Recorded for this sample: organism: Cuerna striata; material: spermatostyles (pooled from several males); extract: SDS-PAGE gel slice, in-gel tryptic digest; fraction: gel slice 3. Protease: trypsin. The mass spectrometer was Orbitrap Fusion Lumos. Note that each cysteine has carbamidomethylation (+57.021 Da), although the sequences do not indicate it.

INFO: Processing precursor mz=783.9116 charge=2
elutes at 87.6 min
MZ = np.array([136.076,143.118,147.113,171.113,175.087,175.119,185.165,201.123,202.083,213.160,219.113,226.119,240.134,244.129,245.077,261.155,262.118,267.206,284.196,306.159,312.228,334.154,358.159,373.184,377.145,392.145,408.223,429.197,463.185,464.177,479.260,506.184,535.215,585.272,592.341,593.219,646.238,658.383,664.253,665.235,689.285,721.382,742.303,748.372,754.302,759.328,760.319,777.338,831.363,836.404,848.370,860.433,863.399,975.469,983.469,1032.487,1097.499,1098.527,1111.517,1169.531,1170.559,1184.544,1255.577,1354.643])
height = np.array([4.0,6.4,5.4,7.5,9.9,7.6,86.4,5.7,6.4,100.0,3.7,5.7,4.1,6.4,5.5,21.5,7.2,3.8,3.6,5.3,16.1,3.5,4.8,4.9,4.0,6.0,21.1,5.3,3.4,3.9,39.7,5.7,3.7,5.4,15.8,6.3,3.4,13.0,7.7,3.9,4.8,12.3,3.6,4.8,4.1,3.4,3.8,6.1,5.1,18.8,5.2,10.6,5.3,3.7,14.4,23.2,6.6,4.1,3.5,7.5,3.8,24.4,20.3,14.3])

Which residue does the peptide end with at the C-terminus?
Lysine, K.

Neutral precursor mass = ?
Subtract 1.00728 from the m/z and multiply the result by 2: 1565.809 Da.

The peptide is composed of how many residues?
Length: 14 residues.

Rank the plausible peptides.
1) VLVASNFDEIAFNK 99%

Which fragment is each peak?
143.118 → internal VA-CO
147.113 → y(1)
171.113 → internal VA
185.165 → a(2)
202.083 → internal SN
213.160 → b(2)
219.113 → internal AF
244.129 → y(2)-NH3
245.077 → internal DE
261.155 → y(2)
262.118 → internal NF
284.196 → internal LVA
312.228 → b(3)
358.159 → internal DEI
377.145 → internal NFD
392.145 → internal FDE
408.223 → y(3)
429.197 → internal DEIA
464.177 → internal SNFD
479.260 → y(4)
506.184 → internal NFDE
592.341 → y(5)
721.382 → y(6)
836.404 → y(7)
975.469 → b(9)
983.469 → y(8)
1097.499 → y(9)
1184.544 → y(10)
1255.577 → y(11)
1354.643 → y(12)

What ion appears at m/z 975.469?
You are looking at b(9) at m/z 975.469, which corresponds to the first 9 residues (VLVASNFDE), charge 1+.